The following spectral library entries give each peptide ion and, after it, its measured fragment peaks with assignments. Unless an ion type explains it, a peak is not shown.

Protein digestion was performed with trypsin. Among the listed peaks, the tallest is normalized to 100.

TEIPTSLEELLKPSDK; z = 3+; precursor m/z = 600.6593
129.102 : 19 y1-18
147.113 : 11 y1
203.103 : 46 a2
231.098 : 100 b2
245.113 : 13 y2-17
262.140 : 2 y2
268.130 : 9 internal PTS-18
286.142 : 6 internal PTS
344.182 : 5 b3
399.222 : 7 internal IPTS
446.225 : 38 y4
528.269 : 7 internal PTSLE
574.320 : 17 y5
629.849 : 9 y11^2
657.308 : 8 internal PTSLEE
687.402 : 10 y6
800.490 : 8 y7
929.525 : 15 y8
1058.569 : 18 y9
1171.659 : 6 y10
1258.691 : 16 y11
1359.729 : 15 y12
1438.773 : 9 y13-18
1456.789 : 84 y13
1569.871 : 14 y14
Est. probability: 0.99

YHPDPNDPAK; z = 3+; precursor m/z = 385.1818
110.072 : 100 Imm-H
136.076 : 32 Imm-Y
147.113 : 51 y1
218.150 : 27 y2
273.135 : 19 a2
301.130 : 95 b2
315.201 : 85 y3
327.131 : 11 internal DPN
350.146 : 8 internal HPD
424.183 : 8 internal PDPN
430.233 : 16 y4
513.209 : 58 b4
527.247 : 7 y5-17
544.272 : 9 y5
610.262 : 18 b5
624.302 : 10 y6-17
641.323 : 9 y6
724.308 : 8 b6
Est. probability: 0.99

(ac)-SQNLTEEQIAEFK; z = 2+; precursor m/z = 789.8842
101.070 : 4 Imm-Q
120.080 : 4 Imm-F
147.113 : 7 y1
230.112 : 2 a2
240.098 : 10 b2-18
258.107 : 3 b2
294.182 : 6 y2
355.125 : 2 b3-17
372.151 : 10 b3
405.206 : 3 y3-18
423.216 : 4 y3
485.229 : 4 b4
494.261 : 8 y4
697.322 : 100 b6-18
715.332 : 39 b6
718.382 : 13 y6-17
864.436 : 5 y7
993.488 : 8 y8
1094.536 : 17 y9
Est. probability: 0.99

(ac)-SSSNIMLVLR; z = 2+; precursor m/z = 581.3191
130.050 : 6 b1
185.165 : 1 internal LV-28
199.074 : 21 b2-18
202.082 : 7 internal SN
213.160 : 2 internal LV
228.135 : 3 internal NI
245.134 : 4 internal IM
276.120 : 2 a3
286.104 : 10 b3-18
304.115 : 3 b3
315.166 : 2 internal SNI
344.200 : 3 internal MLV
370.246 : 2 y3-17
387.269 : 23 y3
400.147 : 12 b4-18
418.156 : 10 b4
500.356 : 42 y4
531.240 : 11 b5
631.396 : 100 y5
744.480 : 44 y6
841.499 : 8 y7-17
858.522 : 36 y7
928.533 : 9 y8-17
945.555 : 15 y8
1015.564 : 3 y9-17
1032.593 : 5 y9
Est. probability: 0.99

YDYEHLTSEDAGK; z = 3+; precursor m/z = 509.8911
102.055 : 3 Imm-E
110.071 : 20 Imm-H
129.102 : 24 y1-18
136.076 : 100 Imm-Y
186.123 : 3 y2-18
189.087 : 2 internal TS
204.134 : 11 y2
249.099 : 3 internal EH-18
267.110 : 5 internal EH
275.170 : 15 y3
279.098 : 6 b2
390.198 : 5 y4
430.173 : 6 internal YEH
545.200 : 8 internal DYEH
606.274 : 8 y6
707.321 : 21 y7
820.404 : 16 y8
957.465 : 12 y9
1068.496 : 3 y10-18
1249.571 : 4 y11
Est. probability: 0.99

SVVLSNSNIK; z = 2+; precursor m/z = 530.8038
129.102 : 16 y1-18
159.113 : 100 a2
185.165 : 23 internal VL-28
187.108 : 72 b2
213.159 : 8 internal VL
260.197 : 3 y2
286.176 : 28 b3
374.240 : 4 y3
403.157 : 4 internal SNSN
461.271 : 7 y4
575.315 : 11 y5
662.347 : 100 y6
757.415 : 7 y7-18
775.431 : 95 y7
856.497 : 3 y8-18
874.500 : 95 y8
Est. probability: 0.99